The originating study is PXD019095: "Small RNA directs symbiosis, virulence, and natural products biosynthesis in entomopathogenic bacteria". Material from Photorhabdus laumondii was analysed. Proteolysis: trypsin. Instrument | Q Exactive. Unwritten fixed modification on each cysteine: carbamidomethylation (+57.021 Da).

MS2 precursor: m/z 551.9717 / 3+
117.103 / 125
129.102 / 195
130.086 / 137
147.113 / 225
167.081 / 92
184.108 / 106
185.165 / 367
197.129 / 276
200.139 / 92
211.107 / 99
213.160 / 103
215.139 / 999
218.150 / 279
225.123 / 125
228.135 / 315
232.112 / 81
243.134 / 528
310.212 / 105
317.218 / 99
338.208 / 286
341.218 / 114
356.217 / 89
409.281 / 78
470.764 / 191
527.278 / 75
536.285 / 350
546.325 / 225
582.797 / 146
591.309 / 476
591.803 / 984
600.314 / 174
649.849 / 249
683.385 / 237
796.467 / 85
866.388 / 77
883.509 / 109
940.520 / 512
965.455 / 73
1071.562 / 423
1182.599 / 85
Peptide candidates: {"ELLVQMGSLHTQVAK": "99%"}
Modified residues: none
Elemental formula: C72H124N20O22S
Calculated mass: 1652.8920 Da
Matched intensity: 85%
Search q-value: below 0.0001
From protein: Aspartate-semialdehyde dehydrogenase (asd, A0A6L9JM87)
Residues whose order the peaks leave open: E1-L2, G7-S8, T11-Q12
Marked peaks: a2 215.139, y11-17(2+) 591.803, b2 243.134, y9 940.520, y11-18(2+) 591.309, y10 1071.562, int. LV-28 185.165, y10(2+) 536.285, int. VQ 228.135, b3-18 338.208, y2 218.150, y12(2+) 649.849, y6 683.385, y5 546.325, y1 147.113, y1-18 129.102, y9(2+) 470.764, y11(2+) 600.314, y1-17 130.086, b2-18 225.123, int. LVQ 341.218, int. LV 213.160, y3 317.218, y2-18 200.139, b3 356.217, y11-17 1182.599, y7 796.467, y10-18(2+) 527.278